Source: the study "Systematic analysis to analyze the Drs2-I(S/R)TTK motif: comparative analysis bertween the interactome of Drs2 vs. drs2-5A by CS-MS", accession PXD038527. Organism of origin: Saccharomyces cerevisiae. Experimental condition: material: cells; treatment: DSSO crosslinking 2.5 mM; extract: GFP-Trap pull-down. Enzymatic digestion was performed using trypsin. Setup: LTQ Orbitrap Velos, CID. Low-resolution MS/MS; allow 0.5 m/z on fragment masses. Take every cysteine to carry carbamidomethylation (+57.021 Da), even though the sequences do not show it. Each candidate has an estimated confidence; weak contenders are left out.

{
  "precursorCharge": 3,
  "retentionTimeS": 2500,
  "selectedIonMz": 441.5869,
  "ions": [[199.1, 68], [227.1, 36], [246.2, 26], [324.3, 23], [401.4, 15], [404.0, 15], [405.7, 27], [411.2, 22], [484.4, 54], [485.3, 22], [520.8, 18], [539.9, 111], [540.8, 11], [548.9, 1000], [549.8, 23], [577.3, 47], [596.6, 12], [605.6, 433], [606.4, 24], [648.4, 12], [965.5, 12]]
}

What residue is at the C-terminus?
That is lysine (K).

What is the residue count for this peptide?
Length: 10 residues.

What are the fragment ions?
y5 648.4, y8^2 +ERY 548.9, y9^2 +L 605.6, b2 +LL 227.1, y8-18^2 539.9, a2 199.1

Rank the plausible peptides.
LLERYPQLYK
How sure: firm, 99%

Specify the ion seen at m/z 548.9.
Peak at m/z 548.9, assigned y8^2: the last 8 residues (ERYPQLYK), charge 2+.

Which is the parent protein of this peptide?
Phospholipid-transporting ATPase DRS2 (DRS2, P39524), residues 1072 to 1081.

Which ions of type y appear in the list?
y5, y8 and y9.

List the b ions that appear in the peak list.
b2.